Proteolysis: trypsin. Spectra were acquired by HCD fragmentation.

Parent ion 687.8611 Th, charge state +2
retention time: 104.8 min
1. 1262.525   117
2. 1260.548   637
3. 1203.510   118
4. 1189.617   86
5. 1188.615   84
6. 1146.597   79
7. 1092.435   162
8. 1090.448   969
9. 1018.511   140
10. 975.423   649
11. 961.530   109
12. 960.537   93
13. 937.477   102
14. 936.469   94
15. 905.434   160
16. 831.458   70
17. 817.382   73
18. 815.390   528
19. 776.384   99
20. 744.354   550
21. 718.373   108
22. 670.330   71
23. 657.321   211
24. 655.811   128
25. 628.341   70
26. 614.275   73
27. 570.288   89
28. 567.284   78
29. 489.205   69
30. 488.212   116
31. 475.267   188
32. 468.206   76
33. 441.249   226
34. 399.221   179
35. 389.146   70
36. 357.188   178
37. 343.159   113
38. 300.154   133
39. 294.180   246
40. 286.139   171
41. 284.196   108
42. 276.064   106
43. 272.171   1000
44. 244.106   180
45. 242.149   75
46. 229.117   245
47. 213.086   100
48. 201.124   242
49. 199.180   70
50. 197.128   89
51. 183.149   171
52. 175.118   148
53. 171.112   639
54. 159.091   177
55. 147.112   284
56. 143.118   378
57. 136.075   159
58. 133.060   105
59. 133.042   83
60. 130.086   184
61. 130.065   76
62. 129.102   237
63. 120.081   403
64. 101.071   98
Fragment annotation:
175.118 → y(1)
272.171 → y(2)
628.341 → y(5)
905.434 → y(7)
1018.511 → y(8)
1188.615 → y(10)
244.106 → b(2)
357.188 → b(3)
567.284 → b(5)-NH3
101.071 → immonium Q
136.075 → immonium Y
159.091 → immonium W
1189.617 → y(10) iso1
Match: WGLINYQIDPR
Reliability: firm
Other candidates: none in contention
Elemental formula: C64H95N17O17
Mass error: -1.1 ppm
Share of listed intensity explained: 20%
Bond coverage: 7 of 10
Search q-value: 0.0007
Residues whose order the peaks leave open: N5-Y6, Q7-D9